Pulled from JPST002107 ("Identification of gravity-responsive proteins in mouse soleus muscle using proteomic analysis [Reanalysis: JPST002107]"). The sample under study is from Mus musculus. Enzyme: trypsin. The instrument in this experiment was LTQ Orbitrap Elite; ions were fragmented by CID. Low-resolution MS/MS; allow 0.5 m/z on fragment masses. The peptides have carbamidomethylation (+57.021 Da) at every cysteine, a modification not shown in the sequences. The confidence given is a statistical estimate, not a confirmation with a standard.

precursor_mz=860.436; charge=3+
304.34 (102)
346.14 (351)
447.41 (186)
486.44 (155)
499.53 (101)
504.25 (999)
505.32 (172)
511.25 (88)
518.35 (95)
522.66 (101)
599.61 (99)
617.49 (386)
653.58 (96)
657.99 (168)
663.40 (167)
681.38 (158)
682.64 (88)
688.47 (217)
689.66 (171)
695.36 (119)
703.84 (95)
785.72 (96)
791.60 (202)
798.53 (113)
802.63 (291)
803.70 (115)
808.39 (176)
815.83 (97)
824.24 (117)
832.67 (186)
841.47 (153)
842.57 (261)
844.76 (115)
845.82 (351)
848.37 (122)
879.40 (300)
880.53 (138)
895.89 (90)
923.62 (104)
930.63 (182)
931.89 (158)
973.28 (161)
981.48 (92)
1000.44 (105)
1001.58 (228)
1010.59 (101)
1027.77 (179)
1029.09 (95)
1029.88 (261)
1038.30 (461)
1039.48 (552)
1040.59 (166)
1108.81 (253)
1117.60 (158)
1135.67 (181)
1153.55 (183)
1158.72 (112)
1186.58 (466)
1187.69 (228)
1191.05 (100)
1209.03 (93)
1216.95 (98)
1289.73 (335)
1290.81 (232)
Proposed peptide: IASVKPSDAGTYVCQAQNALGTAQK at M+1 - 0.55 or IASVKPSDAGTYVCQ(deam)AQNALGTAQK - 0.30
A deamidated peptide is hard to tell from a heavier isotope of the unmodified one.
From protein: Basement membrane-specific heparan sulfate proteoglycan core protein (Hspg2, Q05793)
Measured neutral mass: 2578.286 Da (M+1 peak)
Peak identities, assuming the first:
| m/z | ion |
|---|---|
| 346.14 | y3 |
| 447.41 | y4 |
| 486.44 | y5-H2O |
| 499.53 | b5 |
| 504.25 | y5 |
| 505.32 | y5 isotope |
| 617.49 | y6 |
| 688.47 | y7 |
| 798.53 | b8 |
| 802.63 | y8 |
| 803.70 | y8 isotope |
| 930.63 | y9 |
| 981.48 | b19++ |
| 1001.58 | y10 |
| 1010.59 | b11-NH3 |
| 1027.77 | b11 |
| 1038.30 | b20++ |
| 1216.95 | b24++ |
| 1289.73 | y12 or b13 |